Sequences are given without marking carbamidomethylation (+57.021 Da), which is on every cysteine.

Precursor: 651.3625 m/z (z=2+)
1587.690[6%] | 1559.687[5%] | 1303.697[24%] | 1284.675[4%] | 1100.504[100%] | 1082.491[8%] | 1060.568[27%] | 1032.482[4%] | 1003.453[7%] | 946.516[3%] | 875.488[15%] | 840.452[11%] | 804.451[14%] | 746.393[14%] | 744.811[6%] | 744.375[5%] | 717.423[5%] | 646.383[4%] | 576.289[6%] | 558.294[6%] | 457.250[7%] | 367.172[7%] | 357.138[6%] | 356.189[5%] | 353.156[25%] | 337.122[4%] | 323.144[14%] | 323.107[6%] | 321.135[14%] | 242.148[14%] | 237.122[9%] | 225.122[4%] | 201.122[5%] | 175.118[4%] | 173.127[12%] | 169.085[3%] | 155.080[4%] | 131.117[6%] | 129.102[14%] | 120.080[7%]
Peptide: LQNAASATALVSR, high
PTMs: none
Molecular formula: C54H96N18O19
Theoretical neutral mass: 1300.7099 Da
Explained intensity: 21%
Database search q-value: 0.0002
Measured neutral mass: 1300.710 Da
Residues the ladder does not order: L1-Q2, T8-S12
Peak identities: y1+ at 175.118; b2-NH3+ at 225.122; b2+ at 242.148; b3+ at 356.189; y6+ at 646.383; y7+ at 717.423; y8+ at 804.451; y9+ at 875.488; y10+ at 946.516; y11+ at 1060.568

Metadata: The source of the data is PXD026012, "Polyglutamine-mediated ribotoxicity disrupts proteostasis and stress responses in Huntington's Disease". Species in the dataset: Homo sapiens and Mus musculus. Polysome or detergent-resistant aggregate proteins precipitated with methanol-chloroform, reduced, alkylated and trypsin digested in urea. Peptides were separated by nanoLC on a C18 EASY-Spray column and analysed by data-dependent MS/MS on a Q Exactive Plus or Orbitrap Elite. Sample details: method: HCD, Orbitrap MS/MS peak list (MaxQuant). Cleaved with trypsin. Where isotope peaks gave a fragment's charge, it was converted to its singly charged m/z.